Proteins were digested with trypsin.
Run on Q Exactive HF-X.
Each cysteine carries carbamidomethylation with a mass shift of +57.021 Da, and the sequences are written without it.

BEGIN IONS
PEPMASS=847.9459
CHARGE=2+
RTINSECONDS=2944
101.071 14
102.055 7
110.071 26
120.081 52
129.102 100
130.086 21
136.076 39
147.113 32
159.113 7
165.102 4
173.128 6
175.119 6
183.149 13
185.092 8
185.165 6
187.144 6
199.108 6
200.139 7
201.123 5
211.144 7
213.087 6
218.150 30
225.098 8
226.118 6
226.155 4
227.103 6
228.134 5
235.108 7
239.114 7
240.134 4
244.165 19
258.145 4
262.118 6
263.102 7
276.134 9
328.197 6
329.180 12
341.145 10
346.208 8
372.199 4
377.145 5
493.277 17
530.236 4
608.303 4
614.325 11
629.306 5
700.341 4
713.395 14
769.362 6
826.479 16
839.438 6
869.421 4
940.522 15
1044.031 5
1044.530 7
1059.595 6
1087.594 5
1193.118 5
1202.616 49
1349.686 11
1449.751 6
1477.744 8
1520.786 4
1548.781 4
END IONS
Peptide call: GASRLEVLNFDFQAK
Probability correct: 0.99
Formula: C76H119N21O23
Mass error: -0.9 ppm
Share of listed intensity explained: 67%
Bond coverage: 10 of 14
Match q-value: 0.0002
Measured neutral mass: 1693.877 Da
Peak annotations: a2 101.071; E immonium 102.055; F immonium 120.081; y1-18 129.102; y1-17 130.086; y1 147.113; y2-18 200.139; y2-17 201.123; y2 218.150; LN internal 228.134; FD-28 internal 235.108; NF internal 262.118; FD internal 263.102; FQ internal 276.134; y3-18 328.197; y3-17 329.180; y3 346.208; b4 372.199; NFD internal 377.145; y4 493.277; y5 608.303; b6 614.325; b7 713.395; b8 826.479; parent-17^2 839.438; y7 869.421; b9 940.522; a10 1059.595; b10 1087.594; b11 1202.616; b12 1349.686; a13 1449.751; b13 1477.744; a14 1520.786; b14 1548.781